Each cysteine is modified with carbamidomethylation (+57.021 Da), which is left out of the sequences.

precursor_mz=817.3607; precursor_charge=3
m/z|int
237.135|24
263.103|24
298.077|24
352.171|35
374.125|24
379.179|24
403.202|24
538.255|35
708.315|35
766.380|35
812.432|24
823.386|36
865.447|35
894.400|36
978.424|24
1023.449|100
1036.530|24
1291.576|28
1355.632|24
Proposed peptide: VHDLNEDAEFDENGVEVFDEK (prob. 0.90)
Formula: C105H152N26O42 | Error: +1.8 ppm | Explained intensity: 49% | Backbone bonds with an ion: 7 of 20 | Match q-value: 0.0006 | Precursor neutral mass: 2449.060 Da
Fragment ions: b2 237.135; b3 352.171; y4 538.255; y6 766.380; y7 865.447; b8 894.400; b9 1023.449

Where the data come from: The sample analysed here came from Escherichia coli. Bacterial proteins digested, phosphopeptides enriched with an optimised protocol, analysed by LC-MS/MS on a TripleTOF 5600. The sample: extract: phosphopeptide enrichment. The proteins had been digested by trypsin. Instrument | TripleTOF 5600.